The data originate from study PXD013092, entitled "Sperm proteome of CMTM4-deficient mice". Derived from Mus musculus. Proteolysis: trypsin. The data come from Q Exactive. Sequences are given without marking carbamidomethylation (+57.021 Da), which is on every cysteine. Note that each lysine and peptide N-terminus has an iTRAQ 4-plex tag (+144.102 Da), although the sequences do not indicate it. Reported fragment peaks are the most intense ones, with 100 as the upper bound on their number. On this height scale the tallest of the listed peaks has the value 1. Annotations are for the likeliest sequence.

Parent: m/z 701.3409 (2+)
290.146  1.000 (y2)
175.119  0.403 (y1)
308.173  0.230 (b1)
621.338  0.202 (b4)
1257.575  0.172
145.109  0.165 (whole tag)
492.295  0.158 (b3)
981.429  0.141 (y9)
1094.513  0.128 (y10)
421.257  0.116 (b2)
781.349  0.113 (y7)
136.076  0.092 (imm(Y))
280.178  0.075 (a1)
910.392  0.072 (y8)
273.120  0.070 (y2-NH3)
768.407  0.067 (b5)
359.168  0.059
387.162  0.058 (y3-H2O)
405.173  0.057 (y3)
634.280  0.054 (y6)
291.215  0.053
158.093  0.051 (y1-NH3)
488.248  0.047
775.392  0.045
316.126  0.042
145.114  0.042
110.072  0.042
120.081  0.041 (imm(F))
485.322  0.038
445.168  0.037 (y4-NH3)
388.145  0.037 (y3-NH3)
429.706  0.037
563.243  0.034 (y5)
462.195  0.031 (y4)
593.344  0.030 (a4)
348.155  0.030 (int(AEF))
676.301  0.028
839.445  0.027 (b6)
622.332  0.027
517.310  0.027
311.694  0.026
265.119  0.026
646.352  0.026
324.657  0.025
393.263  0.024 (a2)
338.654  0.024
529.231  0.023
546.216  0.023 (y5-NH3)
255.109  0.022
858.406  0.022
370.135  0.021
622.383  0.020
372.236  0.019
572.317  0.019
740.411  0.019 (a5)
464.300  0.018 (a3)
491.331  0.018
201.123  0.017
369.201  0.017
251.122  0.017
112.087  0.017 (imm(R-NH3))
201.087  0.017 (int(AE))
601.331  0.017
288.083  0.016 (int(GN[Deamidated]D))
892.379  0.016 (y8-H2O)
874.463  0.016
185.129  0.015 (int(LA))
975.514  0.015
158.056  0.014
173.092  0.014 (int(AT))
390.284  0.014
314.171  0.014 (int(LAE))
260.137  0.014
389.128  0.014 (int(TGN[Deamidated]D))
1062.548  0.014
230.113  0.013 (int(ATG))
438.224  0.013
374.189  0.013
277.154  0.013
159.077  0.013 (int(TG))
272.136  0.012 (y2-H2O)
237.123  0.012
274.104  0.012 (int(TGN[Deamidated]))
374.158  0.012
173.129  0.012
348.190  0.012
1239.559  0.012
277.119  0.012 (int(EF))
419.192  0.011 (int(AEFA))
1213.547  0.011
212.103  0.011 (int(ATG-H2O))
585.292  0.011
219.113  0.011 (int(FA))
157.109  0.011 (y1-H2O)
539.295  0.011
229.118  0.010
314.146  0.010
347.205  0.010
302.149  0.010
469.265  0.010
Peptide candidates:
#1 YLAEFATGN[Deamidated]DR	99%
Mods: deamidation on N9
Precursor mass error: -1.5 ppm
Backbone bonds with an ion: 10 of 10
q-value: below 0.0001
Source protein: 14-3-3 protein epsilon (Ywhae, P62259)
Location: 131-141
Observed mass: 1400.667 Da